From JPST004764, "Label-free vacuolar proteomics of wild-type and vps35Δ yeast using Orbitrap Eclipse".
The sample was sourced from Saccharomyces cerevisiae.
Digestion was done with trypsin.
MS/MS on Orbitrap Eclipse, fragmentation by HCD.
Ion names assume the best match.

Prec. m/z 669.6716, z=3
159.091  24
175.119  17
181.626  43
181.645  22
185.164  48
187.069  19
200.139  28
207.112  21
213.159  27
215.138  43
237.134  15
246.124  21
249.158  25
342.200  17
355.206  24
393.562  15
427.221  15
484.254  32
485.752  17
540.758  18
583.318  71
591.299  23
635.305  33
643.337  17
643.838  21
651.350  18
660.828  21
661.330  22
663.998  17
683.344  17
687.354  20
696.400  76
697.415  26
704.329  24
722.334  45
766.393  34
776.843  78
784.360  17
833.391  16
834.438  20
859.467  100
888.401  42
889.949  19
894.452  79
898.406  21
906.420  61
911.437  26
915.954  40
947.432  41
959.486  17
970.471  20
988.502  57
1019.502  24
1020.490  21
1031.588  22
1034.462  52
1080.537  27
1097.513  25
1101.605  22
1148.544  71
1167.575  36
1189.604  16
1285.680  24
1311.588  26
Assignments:
355.206,y3 +HAK
484.254,y4 +E
583.318,y5 +V
696.400,y6 +L
859.467,y7 +Y
988.502,y8 +E
1101.605,y9 +L
1285.680,y11 +PS
643.337,y11(2+)
635.305,b5
722.334,b6 +S
906.420,b8 +PS
1019.502,b9 +L
1148.544,b10 +E
1311.588,b11 +Y
200.139,y2-H2O
485.752,y8-H2O(2+)
704.329,b6-H2O
888.401,b8-H2O
663.998,prec-NH3(3+)
342.200,LVE internal
427.221,PSLE internal
643.838,y11(2+) isotope
Best match: KEDYVSPSLEYLVEHAK
Reliability: very strong
Intensity explained: 43% | Bonds covered: 9 of 16 | Protein's organism: Saccharomyces cerevisiae | Observed mass: 2005.993 Da | Order not shown by the fragments: K1-V5, P7-S8, H15-K17